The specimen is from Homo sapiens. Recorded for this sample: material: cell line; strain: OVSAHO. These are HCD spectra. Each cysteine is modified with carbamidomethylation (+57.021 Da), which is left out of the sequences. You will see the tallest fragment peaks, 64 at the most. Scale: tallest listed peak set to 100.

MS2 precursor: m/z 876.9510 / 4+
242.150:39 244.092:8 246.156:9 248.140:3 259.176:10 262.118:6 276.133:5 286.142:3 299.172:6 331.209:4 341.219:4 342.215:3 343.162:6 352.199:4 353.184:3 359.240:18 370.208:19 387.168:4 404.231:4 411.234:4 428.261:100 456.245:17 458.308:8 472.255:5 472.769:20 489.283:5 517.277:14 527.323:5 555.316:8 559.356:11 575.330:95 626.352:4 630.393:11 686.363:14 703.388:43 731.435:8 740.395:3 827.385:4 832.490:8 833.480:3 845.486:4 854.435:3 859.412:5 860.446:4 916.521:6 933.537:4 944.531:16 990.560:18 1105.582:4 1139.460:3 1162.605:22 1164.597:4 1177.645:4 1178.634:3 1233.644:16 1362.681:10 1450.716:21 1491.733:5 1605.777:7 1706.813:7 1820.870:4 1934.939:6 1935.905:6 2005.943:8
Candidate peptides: {"[Acetyl]-KYKNIGAKLVQDVANNTNEEAGDGTTTATVLAR": "99%"}
Formula: C148H246N44O54
Monoisotopic mass: 3503.7856 Da
Precursor mass error: -3.1 ppm
Explained intensity: 35%
Backbone bonds with an ion: 18 of 32
Protein: 60 kDa heat shock protein, mitochondrial (HSPD1, P10809)
Position in protein: 89-121
Measured neutral mass: 3503.775 Da
Interpreted peaks: int. IGA at 242.150, int. AGD at 244.092, y2 at 246.156, int. DVA at 286.142, int. LVQ at 341.219, y3-NH3 at 342.215, int. VQD at 343.162, y3 at 359.240, int. LVQD at 456.245, y4 at 458.308, y5 at 559.356, y6 at 630.393, y7 at 731.435, y8 at 832.490, y9 at 933.537, y10 at 990.560, y11 at 1105.582, y12 at 1162.605, y13 at 1233.644, y14 at 1362.681, y15 at 1491.733, y16 at 1605.777, y17 at 1706.813, y18 at 1820.870, y20 at 2005.943